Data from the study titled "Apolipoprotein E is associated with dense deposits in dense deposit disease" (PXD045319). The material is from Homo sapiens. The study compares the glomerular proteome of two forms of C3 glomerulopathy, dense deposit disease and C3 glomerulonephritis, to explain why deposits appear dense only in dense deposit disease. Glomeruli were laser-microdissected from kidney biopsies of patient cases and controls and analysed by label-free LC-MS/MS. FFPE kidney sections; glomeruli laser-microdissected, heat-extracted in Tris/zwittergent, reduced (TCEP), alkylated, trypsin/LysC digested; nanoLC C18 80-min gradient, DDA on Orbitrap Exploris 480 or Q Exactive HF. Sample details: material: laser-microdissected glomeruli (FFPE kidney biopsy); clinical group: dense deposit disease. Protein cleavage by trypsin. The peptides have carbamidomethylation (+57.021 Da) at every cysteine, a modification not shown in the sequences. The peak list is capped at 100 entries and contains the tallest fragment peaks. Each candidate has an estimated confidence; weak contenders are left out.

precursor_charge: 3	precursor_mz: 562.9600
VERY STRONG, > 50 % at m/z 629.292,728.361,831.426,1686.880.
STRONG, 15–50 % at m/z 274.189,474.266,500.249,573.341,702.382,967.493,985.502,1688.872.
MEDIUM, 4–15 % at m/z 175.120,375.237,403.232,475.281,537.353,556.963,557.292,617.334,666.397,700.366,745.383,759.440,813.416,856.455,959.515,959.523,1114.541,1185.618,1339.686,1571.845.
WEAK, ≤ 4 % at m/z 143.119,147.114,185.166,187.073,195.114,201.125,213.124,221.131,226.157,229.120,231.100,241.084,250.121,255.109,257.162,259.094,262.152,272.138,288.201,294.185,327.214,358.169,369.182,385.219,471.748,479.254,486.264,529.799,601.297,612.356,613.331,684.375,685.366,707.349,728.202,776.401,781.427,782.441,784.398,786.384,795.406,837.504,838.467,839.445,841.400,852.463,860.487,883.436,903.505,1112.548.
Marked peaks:
- 1686.880: p
- 728.361: b6
- 831.426: y7
- 629.292: b5
- 702.382: y6
- 573.341: y5
- 274.189: y2
- 474.266: y4
- 985.502: b8
- 967.493: b8-H2O
- 500.249: b4
- 856.455: b7
- 700.366: a6
- 1114.541: b9
- 175.120: y1
- 959.515: y8
- 557.292: p-NH3+++
- 1571.845: y13
- 813.416: y7-H2O
- 403.232: y3
- 556.963: p-H2O+++
- 684.375: y6-H2O
- 259.094: int. EQ(+0.98)
- 601.297: a5
- 385.219: b3
- 201.125: int. LD-CO
- 707.349: b12++
- 529.799: y9++
- 231.100: int. EQ(+0.98)-CO
- 255.109: b2-NH3
- 257.162: y2-NH3
- 272.138: b2
- 229.120: int. LD
- 241.084: int. EQ(+0.98)-H2O
- 471.748: y8-NH3++
Top hit: DRLDEVKEQ(+0.98)VAEVR
Match confidence: 0.99
PTMs: deamidation on Q9
Calculated mass: 1685.8584 Da
Protein's organism: Homo sapiens
Measured neutral mass: 1685.858 Da
Stretches of unproven order: none